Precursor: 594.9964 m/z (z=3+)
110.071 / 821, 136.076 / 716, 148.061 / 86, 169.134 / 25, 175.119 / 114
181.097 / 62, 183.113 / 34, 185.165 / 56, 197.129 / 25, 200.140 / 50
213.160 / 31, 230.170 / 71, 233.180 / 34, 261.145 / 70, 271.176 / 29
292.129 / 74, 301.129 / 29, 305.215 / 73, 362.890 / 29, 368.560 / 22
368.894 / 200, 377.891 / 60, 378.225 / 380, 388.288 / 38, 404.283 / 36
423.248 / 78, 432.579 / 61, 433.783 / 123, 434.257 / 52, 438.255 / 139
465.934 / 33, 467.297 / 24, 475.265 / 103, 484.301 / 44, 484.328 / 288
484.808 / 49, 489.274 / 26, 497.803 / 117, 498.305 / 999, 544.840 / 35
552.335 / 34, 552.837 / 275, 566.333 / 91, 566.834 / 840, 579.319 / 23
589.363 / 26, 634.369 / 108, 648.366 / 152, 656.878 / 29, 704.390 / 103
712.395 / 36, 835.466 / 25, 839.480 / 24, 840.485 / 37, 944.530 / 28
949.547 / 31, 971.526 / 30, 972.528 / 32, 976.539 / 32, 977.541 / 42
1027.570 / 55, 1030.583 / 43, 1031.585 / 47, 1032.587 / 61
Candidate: [+304.2071]-EK[+304.2071]EHYQVLE
How sure: 0.99
Molecular formula: C68[13C]14H129N15[15N]4O24
Matched intensity: 55%
Source protein: Kinectin (KTN1, Q86UP2)
Location: 1349-1357
Organism: Homo sapiens
Measured neutral mass: 1781.967 Da
Residues whose order the peaks leave open: none
Annotated peaks:
110.07: immonium H
136.08: immonium Y
148.06: y1
185.17: internal VL-CO
213.16: internal VL
261.15: y2
292.13: internal YQ
301.13: internal HY
305.22: tag ion
433.78: b2(2+)
434.26: b1
498.31: b3(2+)
566.83: b4(2+)
648.37: b5(2+)
712.40: b6(2+)

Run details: Sampled organism(s): Homo sapiens. Sample conditions: strain: LNCaP; material: nuclear lysate. Digestion protease: trypsin. Instrument: Orbitrap Exploris 480, HCD.